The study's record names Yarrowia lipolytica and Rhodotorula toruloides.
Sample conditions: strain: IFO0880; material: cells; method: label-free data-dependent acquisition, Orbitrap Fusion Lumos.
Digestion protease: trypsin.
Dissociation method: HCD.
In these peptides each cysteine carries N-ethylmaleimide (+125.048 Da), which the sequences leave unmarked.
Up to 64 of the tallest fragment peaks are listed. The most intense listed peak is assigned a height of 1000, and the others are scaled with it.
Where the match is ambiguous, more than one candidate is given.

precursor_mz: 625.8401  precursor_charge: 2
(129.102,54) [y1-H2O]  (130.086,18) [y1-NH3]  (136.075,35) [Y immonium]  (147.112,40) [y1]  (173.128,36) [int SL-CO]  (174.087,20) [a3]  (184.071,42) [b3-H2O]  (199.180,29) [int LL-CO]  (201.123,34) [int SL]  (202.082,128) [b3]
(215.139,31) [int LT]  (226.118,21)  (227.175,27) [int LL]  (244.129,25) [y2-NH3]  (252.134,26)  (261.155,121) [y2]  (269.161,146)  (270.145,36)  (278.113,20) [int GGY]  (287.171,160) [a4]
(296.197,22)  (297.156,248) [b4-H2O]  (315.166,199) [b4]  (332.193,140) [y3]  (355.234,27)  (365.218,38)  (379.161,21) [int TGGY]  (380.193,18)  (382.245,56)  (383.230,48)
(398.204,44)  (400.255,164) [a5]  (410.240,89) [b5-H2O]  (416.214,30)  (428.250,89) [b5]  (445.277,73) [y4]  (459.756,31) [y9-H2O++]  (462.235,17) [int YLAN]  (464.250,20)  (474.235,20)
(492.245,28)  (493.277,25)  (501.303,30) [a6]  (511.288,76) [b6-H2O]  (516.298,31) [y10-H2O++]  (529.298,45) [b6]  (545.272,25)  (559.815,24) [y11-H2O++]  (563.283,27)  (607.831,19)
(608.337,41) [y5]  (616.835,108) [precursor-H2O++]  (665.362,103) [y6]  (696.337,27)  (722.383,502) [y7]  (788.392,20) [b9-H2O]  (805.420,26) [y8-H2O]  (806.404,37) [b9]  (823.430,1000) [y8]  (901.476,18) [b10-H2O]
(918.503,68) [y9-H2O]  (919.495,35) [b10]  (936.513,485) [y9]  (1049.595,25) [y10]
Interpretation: GGSLLTGGYLANK
Posterior probability: 0.99
Competing matches: none in contention
Chemical formula: C55H91N15O18
Precursor error: -0.8 ppm
Share of listed intensity explained: 87%
Cleavages seen: 10 of 12
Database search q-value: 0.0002
Residues the ladder does not order: G1-S3